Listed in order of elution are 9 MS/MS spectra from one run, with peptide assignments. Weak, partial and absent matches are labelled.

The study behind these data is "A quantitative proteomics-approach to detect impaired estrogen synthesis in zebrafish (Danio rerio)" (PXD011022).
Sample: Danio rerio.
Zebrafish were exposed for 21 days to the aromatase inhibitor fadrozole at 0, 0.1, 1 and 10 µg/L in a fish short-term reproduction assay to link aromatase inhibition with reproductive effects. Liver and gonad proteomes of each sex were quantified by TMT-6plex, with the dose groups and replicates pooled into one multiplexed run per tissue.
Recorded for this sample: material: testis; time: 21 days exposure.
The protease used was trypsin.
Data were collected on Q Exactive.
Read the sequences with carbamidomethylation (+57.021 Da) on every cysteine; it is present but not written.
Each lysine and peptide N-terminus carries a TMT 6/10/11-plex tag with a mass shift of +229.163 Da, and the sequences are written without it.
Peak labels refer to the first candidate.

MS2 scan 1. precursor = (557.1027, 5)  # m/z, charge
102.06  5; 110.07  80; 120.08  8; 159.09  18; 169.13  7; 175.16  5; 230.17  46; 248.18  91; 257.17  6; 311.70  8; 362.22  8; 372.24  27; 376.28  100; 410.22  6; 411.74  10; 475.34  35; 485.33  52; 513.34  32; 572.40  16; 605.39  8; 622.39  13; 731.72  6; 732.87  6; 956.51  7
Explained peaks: 376.28 -> y1 +K; 513.34 -> y2 +H; 257.17 -> y2++; 372.24 -> b2 +AA; 485.33 -> b3 +I; 622.39 -> b4 +H; 311.70 -> b4++; 411.74 -> b6++ +EA; 102.06 -> immonium E; 110.07 -> immonium H; 159.09 -> immonium W; 230.17 -> whole tag
Best candidate: AAIHEAWTDGKEEMLQHK (confidence 90%)
Neutral mass: 2780.477 Da

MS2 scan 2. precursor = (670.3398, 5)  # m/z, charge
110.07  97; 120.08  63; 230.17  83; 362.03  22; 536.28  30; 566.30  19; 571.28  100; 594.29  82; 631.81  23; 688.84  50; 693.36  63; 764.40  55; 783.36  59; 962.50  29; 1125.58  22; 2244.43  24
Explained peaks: 571.28 -> y4; 783.36 -> y6 +PD; 594.29 -> b3 +FGC; 693.36 -> b4 +V; 764.40 -> b5 +A; 962.50 -> b7 +PT; 631.81 -> b9++ +HY; 688.84 -> b10++ +N; 566.30 -> a3; 110.07 -> immonium H; 120.08 -> immonium F; 230.17 -> whole tag
Best candidate: FGCVAPTHYNVVFDNSGLKPDHMQR (confidence 90%)
Neutral mass: 3346.663 Da

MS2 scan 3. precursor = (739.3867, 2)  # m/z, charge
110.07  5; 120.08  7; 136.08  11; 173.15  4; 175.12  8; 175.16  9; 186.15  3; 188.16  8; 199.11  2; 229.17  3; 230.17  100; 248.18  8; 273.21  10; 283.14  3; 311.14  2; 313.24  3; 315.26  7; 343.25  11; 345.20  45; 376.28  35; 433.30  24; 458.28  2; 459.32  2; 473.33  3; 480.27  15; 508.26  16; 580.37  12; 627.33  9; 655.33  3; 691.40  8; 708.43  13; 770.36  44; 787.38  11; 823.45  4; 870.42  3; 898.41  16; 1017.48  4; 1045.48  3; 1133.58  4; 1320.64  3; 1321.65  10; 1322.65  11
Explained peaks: 376.28 -> y1 +K; 433.30 -> y2 +G; 580.37 -> y3 +F; 708.43 -> y4 +Q; 823.45 -> y5 +D; 1133.58 -> y7 +YF; 345.20 -> b1 +D; 508.26 -> b2 +Y; 655.33 -> b3 +F; 770.36 -> b4 +D; 898.41 -> b5 +Q; 1045.48 -> b6 +F; 691.40 -> y4-NH3; 480.27 -> a2; 627.33 -> a3; 870.42 -> a5; 283.14 -> internal-YF-CO; 311.14 -> internal-YF; 120.08 -> immonium F; 136.08 -> immonium Y; 230.17 -> whole tag
Best candidate: DYFDQFGK (confidence 99%)
Neutral mass: 1476.759 Da

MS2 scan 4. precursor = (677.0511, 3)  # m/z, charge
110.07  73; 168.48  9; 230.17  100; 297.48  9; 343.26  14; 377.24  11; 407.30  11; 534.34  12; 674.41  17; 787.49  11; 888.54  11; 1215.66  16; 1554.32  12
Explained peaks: 534.34 -> y3 +GTK; 377.24 -> b1 +F; 674.41 -> b4 +PSL; 787.49 -> b5 +L; 888.54 -> b6 +T; 110.07 -> immonium H; 230.17 -> whole tag
Best candidate: FPSLLTHNENLGTK (confidence 90%)
Neutral mass: 2028.131 Da

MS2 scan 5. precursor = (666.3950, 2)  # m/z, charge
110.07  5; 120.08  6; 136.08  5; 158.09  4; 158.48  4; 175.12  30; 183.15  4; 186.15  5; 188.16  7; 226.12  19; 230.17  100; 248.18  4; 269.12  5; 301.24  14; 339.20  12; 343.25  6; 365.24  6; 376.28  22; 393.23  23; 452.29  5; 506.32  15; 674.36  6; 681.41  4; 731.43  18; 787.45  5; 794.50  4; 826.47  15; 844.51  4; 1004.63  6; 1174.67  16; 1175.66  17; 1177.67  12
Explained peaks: 175.12 -> y1 +R; 826.47 -> y7; 393.23 -> b1 +Y; 506.32 -> b2 +L; 731.43 -> b4 +PQ; 844.51 -> b5 +L; 158.09 -> y1-NH3; 365.24 -> a1; 339.20 -> internal-LPQ; 452.29 -> internal-LPQL; 136.08 -> immonium Y; 230.17 -> whole tag
Best candidate: YLPQLLAER (confidence 99%)
Neutral mass: 1330.775 Da

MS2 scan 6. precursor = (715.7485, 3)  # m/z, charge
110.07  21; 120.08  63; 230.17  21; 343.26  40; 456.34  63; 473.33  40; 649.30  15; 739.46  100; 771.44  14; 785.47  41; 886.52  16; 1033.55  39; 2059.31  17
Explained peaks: 1033.55 -> y9; 343.26 -> b1 +L; 456.34 -> b2 +I; 739.46 -> b5 +PAD; 886.52 -> b6 +F; 649.30 -> internal-PAQSQH; 110.07 -> immonium H; 120.08 -> immonium F; 230.17 -> whole tag
Best candidate: LIPADFLIPAQSQHPIR (confidence 90%)
Neutral mass: 2144.224 Da

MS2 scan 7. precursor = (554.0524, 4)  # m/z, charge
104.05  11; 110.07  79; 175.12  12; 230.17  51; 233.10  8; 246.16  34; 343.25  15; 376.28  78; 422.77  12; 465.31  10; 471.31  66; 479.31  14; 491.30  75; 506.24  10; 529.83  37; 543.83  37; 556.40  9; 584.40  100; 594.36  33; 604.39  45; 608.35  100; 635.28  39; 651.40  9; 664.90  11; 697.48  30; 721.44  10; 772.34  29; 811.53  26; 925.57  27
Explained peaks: 175.12 -> y1 +R; 246.16 -> y2 +A; 506.24 -> y4 +ME; 635.28 -> y5 +E; 772.34 -> y6 +H; 422.77 -> b3++ +KQE; 479.31 -> b4++ +L; 543.83 -> b5++ +E; 608.35 -> b6++ +E; 664.90 -> b7++ +I; 721.44 -> b8++ +L; 697.48 -> b2-H2O; 104.05 -> immonium M; 110.07 -> immonium H; 230.17 -> whole tag
Best candidate: KQELEEILHEMEAR (confidence 99%)
Neutral mass: 2212.180 Da

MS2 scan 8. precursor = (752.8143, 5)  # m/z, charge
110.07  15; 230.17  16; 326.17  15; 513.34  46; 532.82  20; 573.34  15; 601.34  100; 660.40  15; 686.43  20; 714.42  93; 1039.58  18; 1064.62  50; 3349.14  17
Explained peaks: 513.34 -> y2 +HK; 660.40 -> y3 +F; 1064.62 -> y7; 532.82 -> y7++; 601.34 -> b3 +IEE; 714.42 -> b4 +I; 1039.58 -> b7 +PLD; 573.34 -> a3; 686.43 -> a4; 326.17 -> internal-PLD; 110.07 -> immonium H; 230.17 -> whole tag
Best candidate: IEEIPLDQVDLDKENEMLIPVAHFHK (confidence 60%)
Neutral mass: 3759.035 Da

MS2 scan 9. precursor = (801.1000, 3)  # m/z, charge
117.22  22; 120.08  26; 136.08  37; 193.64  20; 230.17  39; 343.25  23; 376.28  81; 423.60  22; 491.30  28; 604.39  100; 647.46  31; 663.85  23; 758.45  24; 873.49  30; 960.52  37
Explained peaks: 376.28 -> y1 +K; 491.30 -> y2 +D; 604.39 -> y3 +L; 343.25 -> b1 +L; 758.45 -> b6; 873.49 -> b7 +D; 960.52 -> b8 +S; 120.08 -> immonium F; 136.08 -> immonium Y; 230.17 -> whole tag
Best candidate: LGGSLTDSYLDEGFLLDK (confidence 90%)
Neutral mass: 2400.278 Da